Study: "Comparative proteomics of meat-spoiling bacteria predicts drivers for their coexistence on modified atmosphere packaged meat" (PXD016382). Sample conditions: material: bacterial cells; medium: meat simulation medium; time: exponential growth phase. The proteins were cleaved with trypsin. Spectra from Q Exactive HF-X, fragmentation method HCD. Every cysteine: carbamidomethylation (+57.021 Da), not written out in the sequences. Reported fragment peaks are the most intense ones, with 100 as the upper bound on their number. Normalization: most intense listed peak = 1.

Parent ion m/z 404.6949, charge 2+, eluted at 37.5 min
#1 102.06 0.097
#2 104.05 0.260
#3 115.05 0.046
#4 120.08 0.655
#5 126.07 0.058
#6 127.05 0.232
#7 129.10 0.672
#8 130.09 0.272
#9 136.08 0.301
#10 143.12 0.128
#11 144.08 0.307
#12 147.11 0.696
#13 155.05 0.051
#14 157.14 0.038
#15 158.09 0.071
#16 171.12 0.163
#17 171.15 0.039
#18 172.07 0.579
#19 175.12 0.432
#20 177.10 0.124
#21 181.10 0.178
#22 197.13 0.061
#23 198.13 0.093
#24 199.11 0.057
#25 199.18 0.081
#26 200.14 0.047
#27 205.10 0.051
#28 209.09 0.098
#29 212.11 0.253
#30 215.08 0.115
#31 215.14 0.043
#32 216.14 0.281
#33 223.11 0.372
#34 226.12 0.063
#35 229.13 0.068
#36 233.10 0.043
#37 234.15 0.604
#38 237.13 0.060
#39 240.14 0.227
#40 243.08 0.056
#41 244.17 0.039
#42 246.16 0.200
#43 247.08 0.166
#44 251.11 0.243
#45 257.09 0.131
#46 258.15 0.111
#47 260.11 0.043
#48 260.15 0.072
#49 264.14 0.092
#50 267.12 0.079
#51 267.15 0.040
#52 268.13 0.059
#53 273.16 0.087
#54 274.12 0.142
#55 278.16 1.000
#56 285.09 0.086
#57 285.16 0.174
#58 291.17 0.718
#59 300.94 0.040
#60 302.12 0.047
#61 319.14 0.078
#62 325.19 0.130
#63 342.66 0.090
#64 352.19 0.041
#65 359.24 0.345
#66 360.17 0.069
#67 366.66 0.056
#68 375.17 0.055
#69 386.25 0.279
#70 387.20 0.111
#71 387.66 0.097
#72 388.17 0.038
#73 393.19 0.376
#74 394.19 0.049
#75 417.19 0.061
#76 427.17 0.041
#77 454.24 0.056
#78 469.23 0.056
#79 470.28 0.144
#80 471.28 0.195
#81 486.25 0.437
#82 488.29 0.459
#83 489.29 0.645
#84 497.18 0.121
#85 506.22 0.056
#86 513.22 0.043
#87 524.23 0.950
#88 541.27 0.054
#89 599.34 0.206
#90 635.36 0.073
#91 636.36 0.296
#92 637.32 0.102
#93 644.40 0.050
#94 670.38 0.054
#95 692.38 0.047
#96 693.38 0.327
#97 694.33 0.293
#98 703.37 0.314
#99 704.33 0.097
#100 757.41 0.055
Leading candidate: NGLMDMK [near certain]
Calculated monoisotopic mass: 807.3619 Da
Explained intensity: 32%
Bond coverage: 6 of 6
Protein match: Phosphate acyltransferase (plsX, A0AAW8R9F9)
Neutral mass: 807.375 Da
Order not shown by the fragments: none
What each peak is: [(147.11, "y1"), (278.16, "y2"), (393.19, "y3"), (524.23, "y4"), (694.33, "y6"), (172.07, "b2"), (285.16, "b3"), (129.10, "y1-H2O"), (130.09, "y1-NH3"), (260.15, "y2-H2O"), (375.17, "y3-H2O"), (506.22, "y4-H2O"), (155.05, "b2-NH3"), (267.15, "b3-H2O"), (268.13, "b3-NH3"), (513.22, "b5-H2O"), (144.08, "a2"), (417.19, "internal-GLMD"), (104.05, "imm M")]
Probable second peptide in the scan: NGFELAR/2 at m/z 403.72, with y1 175.12, y2 246.16, b3 319.14, y3 359.24, y4 488.29, y5 635.36, y6 692.38